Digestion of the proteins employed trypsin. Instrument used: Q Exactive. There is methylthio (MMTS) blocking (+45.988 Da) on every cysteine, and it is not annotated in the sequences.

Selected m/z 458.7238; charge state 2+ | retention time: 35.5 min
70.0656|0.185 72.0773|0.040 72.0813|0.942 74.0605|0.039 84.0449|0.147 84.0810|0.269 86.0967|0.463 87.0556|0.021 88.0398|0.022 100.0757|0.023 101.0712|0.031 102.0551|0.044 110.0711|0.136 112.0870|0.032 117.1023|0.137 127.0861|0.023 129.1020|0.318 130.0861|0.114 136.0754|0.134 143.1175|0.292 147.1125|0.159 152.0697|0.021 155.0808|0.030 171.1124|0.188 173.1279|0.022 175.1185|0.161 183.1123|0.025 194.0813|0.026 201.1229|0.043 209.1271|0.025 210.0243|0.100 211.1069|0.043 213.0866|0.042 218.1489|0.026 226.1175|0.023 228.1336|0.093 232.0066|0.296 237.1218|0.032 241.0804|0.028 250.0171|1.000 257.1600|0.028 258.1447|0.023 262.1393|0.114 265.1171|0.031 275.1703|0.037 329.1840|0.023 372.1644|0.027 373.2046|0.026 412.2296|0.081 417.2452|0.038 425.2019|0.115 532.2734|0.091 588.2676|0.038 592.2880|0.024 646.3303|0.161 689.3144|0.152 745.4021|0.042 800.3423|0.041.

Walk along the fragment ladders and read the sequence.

The precursor sits at m/z 458.7238 with charge 2+, so the neutral mass is 915.433 Da.

We read the y series from the C-terminus, starting from water plus a proton (19.018):
y1 147.1125: +128.0947 = K
y2 262.1393: +115.0268 = D
y3 425.2019: +163.0626 = Y
y4 588.2676: +163.0657 = Y
y5 689.3144: +101.0468 = T
Last y ion to whole peptide (MH+): 227.13 = a gap that could be A + R, or L/I + N, or Q + V

b fragments, read from the N-terminus, starting with one proton (1.007):
b2 228.1336: +227.1263 = a gap that could be A + R, or L/I + N, or Q + V
b3 329.1840: +101.0504 = T

Reading, N- to C-terminus: (227.1263 Da)TYYDK (unresolved stretches are given as masses).

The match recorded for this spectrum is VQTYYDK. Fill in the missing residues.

The gap of 227.1263 is VQ, calculated 227.127.
Total: 915.434 Da calculated, 915.433 Da from the precursor.

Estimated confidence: 99%
Peak annotations: imm(V) (72.0813) | y1-H2O (129.1020) | imm(K-NH3) (84.0810) | y1 (147.1125) | y5 (689.3144) | imm(Q-NH3) (84.0449) | imm(Y) (136.0754) | y3 (425.2019) | y2 (262.1393) | y1-NH3 (130.0861) | b2 (228.1336) | b2-NH3 (211.1069) | y6-NH3 (800.3423) | imm(T) (74.0605) | y4 (588.2676) | imm(Q) (101.0712) | b3 (329.1840) | imm(D) (88.0398)